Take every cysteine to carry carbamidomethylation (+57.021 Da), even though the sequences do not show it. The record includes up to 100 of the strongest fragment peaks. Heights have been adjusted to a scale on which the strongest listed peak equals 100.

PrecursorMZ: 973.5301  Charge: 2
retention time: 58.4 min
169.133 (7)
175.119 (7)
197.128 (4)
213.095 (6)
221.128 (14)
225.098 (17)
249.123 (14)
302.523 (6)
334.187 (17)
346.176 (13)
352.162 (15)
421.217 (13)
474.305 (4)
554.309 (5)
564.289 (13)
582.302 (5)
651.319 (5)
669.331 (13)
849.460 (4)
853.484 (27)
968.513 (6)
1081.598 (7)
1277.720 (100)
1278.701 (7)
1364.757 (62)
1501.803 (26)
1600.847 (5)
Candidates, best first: {"TFPVHSPVIDHIEVVTR": 0.99}
PTMs: none
Calculated monoisotopic mass: 1945.0421 Da
Intensity explained: 91%
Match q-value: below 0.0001
Precursor neutral mass: 1945.046 Da
Order taken from the database: T1-F2, P7-V8, H11-E13, V14-T16
Peak assignments: 169.133 [PV-CO internal]; 175.119 [y1]; 197.128 [PV internal]; 221.128 [a2]; 225.098 [HS internal]; 249.123 [b2]; 334.187 [PVH internal]; 346.176 [b3]; 421.217 [PVHS internal]; 474.305 [y4]; 554.309 [a5]; 564.289 [b5-H2O]; 582.302 [b5]; 651.319 [b6-H2O]; 669.331 [b6]; 849.460 [y15++]; 853.484 [y7]; 968.513 [y8]; 1081.598 [y9]; 1277.720 [y11]; 1364.757 [y12]; 1501.803 [y13]

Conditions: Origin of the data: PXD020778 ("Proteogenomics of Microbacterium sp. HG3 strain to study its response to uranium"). The material is from Microbacterium sp. Sample details: strain: HG3. Proteolysis: trypsin. Acquired on Q Exactive HF.